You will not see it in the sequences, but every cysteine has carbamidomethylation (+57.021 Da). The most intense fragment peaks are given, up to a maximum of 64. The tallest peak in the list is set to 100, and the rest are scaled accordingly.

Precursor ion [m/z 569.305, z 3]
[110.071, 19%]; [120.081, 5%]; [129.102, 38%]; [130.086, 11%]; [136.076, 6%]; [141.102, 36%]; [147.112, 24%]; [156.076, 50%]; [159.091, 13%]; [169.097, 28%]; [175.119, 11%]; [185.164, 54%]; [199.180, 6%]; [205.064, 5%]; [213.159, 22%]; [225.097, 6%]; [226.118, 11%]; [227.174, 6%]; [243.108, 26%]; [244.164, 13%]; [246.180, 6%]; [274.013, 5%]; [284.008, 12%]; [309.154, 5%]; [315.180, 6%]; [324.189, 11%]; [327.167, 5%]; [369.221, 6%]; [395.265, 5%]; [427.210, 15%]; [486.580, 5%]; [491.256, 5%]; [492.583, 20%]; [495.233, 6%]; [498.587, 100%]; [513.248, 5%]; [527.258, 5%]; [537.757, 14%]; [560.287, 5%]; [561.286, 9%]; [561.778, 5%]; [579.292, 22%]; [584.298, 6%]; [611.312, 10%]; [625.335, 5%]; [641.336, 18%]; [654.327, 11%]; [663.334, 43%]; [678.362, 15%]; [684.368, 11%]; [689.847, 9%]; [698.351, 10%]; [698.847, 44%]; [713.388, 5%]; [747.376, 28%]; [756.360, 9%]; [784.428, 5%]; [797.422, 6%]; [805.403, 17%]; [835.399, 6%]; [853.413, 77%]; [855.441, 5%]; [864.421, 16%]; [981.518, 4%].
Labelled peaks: imm H = 110.071; int(PA-CO) = 141.102; y1 = 156.076; imm W = 159.091; int(PA) = 169.097; a2 = 185.164; b2 = 213.159; y2-H2O = 225.097; int(PAG) = 226.118; y2 = 243.108; int(WK) = 315.180; int(PAGT) = 327.167; y9++ = 427.210; y10++ = 491.256; y15+++ = 498.587; y5 = 527.258; y11++ = 584.298; int(PAGTWK) = 641.336; y13-H2O++ = 654.327; y13++ = 663.334; y14-H2O++ = 689.847; y14++ = 698.847; y15++ = 747.376; y8 = 756.360; y9-H2O = 835.399; y9 = 853.413; y10 = 981.518
Proposed sequence: LVPAGTWKPGTAGNISH - secure
Elemental formula: C77H120N22O22; Backbone bonds with an ion: 10 of 16; Neutral mass: 1704.893 Da; Stretches of unproven order: L1-V2, G5-T6, G10-A12, G13-I15

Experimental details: The analysed material came from Homo sapiens. The technique used to fragment the peptides was HCD.